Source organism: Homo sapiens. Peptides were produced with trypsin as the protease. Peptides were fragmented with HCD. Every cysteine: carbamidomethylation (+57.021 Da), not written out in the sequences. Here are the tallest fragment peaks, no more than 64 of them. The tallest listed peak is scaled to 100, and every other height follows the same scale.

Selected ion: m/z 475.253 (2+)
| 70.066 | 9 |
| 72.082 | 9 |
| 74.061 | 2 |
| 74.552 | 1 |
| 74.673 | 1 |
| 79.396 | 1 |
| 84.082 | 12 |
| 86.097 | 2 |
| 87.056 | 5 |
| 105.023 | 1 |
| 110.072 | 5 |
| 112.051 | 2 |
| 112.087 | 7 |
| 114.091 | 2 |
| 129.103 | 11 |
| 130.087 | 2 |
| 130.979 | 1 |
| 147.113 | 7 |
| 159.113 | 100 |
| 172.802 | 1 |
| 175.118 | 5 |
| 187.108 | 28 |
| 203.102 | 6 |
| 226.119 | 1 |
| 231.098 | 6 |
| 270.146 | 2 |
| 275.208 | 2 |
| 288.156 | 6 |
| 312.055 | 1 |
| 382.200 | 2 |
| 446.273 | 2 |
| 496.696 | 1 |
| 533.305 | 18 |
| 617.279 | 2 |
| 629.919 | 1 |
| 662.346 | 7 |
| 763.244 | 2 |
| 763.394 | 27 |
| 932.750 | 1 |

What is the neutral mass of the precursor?
948.491 Da, where the mass equals 2 times (m/z − 1.00728).

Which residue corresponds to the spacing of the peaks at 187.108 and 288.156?
Gap 101.048: threonine (T), residue mass 101.048.

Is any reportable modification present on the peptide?
No, nothing to report.

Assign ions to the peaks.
{"147.113": "y1 +K", "275.208": "y2 +K", "446.273": "y4 +GN", "533.305": "y5 +S", "662.346": "y6 +E", "763.394": "y7 +T", "382.200": "y7^2+", "187.108": "b2 +SV", "288.156": "b3 +T", "129.103": "y1-H2O", "130.087": "y1-NH3", "270.146": "b3-H2O", "159.113": "a2", "203.102": "int(TE-CO)", "231.098": "int(TE)", "72.082": "imm. V", "74.061": "imm. T", "84.082": "imm. K-NH3", "87.056": "imm. N"}

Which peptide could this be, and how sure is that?
- SVTESGNKK - firm

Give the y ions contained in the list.
y1, y2, y4, y5, y6 and y7.

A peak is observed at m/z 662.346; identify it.
m/z 662.346 is due to y6, that is, the last 6 residues (ESGNKK), charge 1+.

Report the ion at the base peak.
The identity of the m/z 159.113 peak is a2: the first 2 residues (SV), charge 1+, minus CO.

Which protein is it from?
Telomere-associated protein RIF1 (RIF1, Q5UIP0), residues 511 to 519.